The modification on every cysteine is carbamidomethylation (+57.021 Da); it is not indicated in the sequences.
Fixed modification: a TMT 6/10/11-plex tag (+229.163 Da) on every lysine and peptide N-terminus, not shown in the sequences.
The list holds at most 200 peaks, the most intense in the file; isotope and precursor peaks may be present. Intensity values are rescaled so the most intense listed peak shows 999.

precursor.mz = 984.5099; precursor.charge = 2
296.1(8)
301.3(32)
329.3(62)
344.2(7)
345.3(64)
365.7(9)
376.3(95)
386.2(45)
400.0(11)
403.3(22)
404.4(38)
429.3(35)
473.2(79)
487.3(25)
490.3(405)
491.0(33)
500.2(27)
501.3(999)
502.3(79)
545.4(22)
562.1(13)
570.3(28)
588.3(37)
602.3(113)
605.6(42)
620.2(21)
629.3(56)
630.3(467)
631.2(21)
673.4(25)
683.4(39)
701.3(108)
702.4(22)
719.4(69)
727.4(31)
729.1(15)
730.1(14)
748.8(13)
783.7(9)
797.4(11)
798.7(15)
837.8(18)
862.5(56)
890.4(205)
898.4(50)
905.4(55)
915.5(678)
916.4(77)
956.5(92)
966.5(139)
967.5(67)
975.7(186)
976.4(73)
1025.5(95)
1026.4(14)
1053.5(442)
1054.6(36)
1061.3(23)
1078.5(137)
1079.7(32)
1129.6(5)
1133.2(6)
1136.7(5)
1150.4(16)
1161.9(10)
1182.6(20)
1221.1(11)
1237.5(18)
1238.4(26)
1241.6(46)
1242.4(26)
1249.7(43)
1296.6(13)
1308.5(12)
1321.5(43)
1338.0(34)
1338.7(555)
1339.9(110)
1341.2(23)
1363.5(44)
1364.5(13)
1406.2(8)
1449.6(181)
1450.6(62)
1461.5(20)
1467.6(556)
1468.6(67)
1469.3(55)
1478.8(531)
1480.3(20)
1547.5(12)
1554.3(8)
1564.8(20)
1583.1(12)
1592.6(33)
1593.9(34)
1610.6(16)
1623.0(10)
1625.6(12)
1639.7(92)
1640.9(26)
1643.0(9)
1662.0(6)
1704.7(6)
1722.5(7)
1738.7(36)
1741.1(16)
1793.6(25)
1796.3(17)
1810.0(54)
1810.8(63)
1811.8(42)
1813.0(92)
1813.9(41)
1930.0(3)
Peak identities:
| m/z | ion |
|---|---|
| 376.3 | y1 |
| 490.3 | y2 |
| 719.4 | y4 |
| 915.5 | y6 |
| 1078.5 | y7 |
| 1241.6 | y8 |
| 1338.7 | y9 |
| 1467.6 | y10 |
| 1639.7 | y12 |
| 329.3 | b1 |
| 386.2 | b2 |
| 501.3 | b3 |
| 630.3 | b4 |
| 727.4 | b5 |
| 890.4 | b6 |
| 1053.5 | b7 |
| 1249.7 | b9 |
| 1363.5 | b10 |
| 1478.8 | b11 |
| 1592.6 | b12 |
| 588.3 | y3-NH3 |
| 701.3 | y4-H2O |
| 898.4 | y6-NH3 |
| 1449.6 | y10-H2O |
| 301.3 | a1 |
| 602.3 | a4 |
| 862.5 | a6 |
| 1025.5 | a7 |
| 975.7 | parent-H2O^2 |
| 502.3 | b3 13C |
| 631.2 | b4 13C |
| 916.4 | y6 13C |
| 1054.6 | b7 13C |
| 1079.7 | y7 13C |
| 1242.4 | y8 13C |
| 1339.9 | y9 13C |
| 1364.5 | b10 13C |
| 1468.6 | y10 13C |
| 1640.9 | y12 13C |
Sequence: VGDEPYYPVNDNK (0.99)
PTMs: only the fixed ones
Calculated monoisotopic mass: 1967.0042 Da
Protein: UDP-galactopyranose mutase (glf, P37747)
Organism: Escherichia coli
Precursor neutral mass: 1967.005 Da

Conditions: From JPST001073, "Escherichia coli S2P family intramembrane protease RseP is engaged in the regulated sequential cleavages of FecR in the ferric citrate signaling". Biological source: Escherichia coli. The study searched for new substrates and physiological roles of the E. coli intramembrane protease RseP. Membrane fractions from a ΔrseA ΔrseP strain expressing wild-type RseP or the proteolytically inactive RseP(E23Q) (three biological replicates each) were compared by TMT 6-plex quantitative proteomics. The sample: strain: K-12 ΔrseA ΔrseP (KK377); material: cells; extract: membrane fraction; medium: L broth with 0.4% glucose, 1 mM IPTG, 1 mM cAMP; time: mid-log phase; method: TMT 6-plex, SPS-MS3, Orbitrap Fusion Lumos, CID ion trap MS2; tmt channels: RseP wild type and RseP(E23Q) mutant, 3 replicates each. The digesting enzyme was trypsin. Fragments were measured at unit resolution, so match them within 0.5 m/z.